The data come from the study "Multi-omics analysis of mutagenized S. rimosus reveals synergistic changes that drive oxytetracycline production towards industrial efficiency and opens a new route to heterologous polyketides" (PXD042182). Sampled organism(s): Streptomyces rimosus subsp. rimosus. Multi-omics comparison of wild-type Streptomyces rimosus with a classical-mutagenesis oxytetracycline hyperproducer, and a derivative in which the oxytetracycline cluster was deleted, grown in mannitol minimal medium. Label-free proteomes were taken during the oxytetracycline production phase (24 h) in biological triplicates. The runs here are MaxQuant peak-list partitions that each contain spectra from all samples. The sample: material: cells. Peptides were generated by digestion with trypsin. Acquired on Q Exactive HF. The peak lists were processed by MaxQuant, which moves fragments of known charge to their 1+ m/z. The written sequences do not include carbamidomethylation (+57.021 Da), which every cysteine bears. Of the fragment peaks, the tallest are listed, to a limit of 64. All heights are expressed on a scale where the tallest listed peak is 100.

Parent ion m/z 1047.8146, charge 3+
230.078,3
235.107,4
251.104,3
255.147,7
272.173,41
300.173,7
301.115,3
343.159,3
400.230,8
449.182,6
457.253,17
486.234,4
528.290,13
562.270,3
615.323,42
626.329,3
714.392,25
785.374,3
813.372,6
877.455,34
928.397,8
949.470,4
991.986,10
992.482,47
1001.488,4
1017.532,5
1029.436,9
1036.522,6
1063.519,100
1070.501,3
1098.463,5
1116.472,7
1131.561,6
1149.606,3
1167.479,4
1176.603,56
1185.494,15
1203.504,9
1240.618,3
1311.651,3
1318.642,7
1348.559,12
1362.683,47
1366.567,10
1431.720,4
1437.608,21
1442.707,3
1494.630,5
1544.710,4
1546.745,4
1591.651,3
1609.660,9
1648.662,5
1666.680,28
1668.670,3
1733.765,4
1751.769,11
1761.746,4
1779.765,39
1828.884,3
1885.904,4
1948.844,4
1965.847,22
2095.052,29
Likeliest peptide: DFWLNHDTSSYAGDGLWIADYVSAGQPR
Posterior probability: 99%
Bond coverage: 23 of 27 | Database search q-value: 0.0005 | Organism: Streptomyces rimosus | Measured neutral mass: 3140.422 Da | Order taken from the database: D1-W3, N5-H6, P27-R28
Peak assignments:
230.078  GDG internal
235.107  a2+
251.104  SY internal
255.147  y2-NH3+
272.173  y2+
300.173  WL internal
301.115  AGDG internal
343.159  GDGL internal
400.230  y3+
449.182  b3+
457.253  y4+
486.234  WIAD internal
528.290  y5+
562.270  b4+
615.323  y6+
714.392  y7+
785.374  a6+
813.372  b6+
877.455  y8+
928.397  b7+
992.482  y9+
1029.436  b8+
1063.519  y10+
1098.463  b9-H2O+
1116.472  b9+
1176.603  y11+
1185.494  b10-H2O+
1203.504  b10+
1348.559  b11-H2O+
1362.683  y12+
1366.567  b11+
1437.608  b12+
1494.630  b13+
1591.651  b14-H2O+
1609.660  b14+
1648.662  b15-H2O+
1666.680  b15+
1751.769  a16+
1761.746  b16-H2O+
1779.765  b16+
1965.847  b17+